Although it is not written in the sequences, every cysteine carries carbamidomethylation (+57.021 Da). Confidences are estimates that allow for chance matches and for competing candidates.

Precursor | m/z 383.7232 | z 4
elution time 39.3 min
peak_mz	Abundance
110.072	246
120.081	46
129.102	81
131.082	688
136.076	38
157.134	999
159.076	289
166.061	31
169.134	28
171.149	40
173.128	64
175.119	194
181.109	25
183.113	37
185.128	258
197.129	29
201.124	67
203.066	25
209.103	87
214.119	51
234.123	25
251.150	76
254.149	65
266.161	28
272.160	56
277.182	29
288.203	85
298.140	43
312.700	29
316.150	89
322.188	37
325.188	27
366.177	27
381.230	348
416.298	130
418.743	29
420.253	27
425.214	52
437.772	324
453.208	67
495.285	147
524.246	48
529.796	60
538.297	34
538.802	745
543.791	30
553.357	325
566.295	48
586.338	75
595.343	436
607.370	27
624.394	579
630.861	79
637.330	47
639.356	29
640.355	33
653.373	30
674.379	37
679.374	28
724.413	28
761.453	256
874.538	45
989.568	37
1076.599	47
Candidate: ALSALSDLHAHKLR
Reliability: near certain
PTMs: none
Share of listed intensity explained: 90%
Bond coverage: 12 of 13
Protein's organism: Homo sapiens
Termini: one end was not made by the enzyme
Order not fixed by the main ion series: A1-L2
Fragment ions: 110.072: immonium H; 131.082: internal SA-CO; 157.134: a2; 159.076: internal SA; 173.128: internal LS-CO; 175.119: y1; 181.109: internal HA-CO; 183.113: internal LS-H2O; 185.128: b2; 201.124: internal LS; 203.066: internal SD; 209.103: internal HA; 251.150: internal LH; 254.149: b3-H2O; 266.161: internal HK; 272.160: b3; 277.182: y4 2+; 288.203: y2; 298.140: internal LSD-H2O; 312.700: y5 2+; 316.150: internal LSD; 322.188: internal LHA; 325.188: b4-H2O; 366.177: internal DLH; 381.230: y6 2+; 416.298: y3; 437.772: y7 2+; 453.208: internal SDLH; 495.285: y8 2+; 529.796: y9-H2O 2+; 538.802: y9 2+; 553.357: y4; 586.338: y10-H2O 2+; 595.343: y10 2+; 607.370: y5-NH3; 624.394: y5; 630.861: y11 2+; 674.379: y12 2+; 761.453: y6; 874.538: y7; 989.568: y8; 1076.599: y9

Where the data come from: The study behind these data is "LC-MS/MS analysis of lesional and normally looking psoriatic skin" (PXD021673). Source species: Homo sapiens. Conditions of this sample: material: healthy skin; clinical group: healthy volunteer. Enzyme: trypsin. The spectra come from Q Exactive, and fragmentation was by HCD.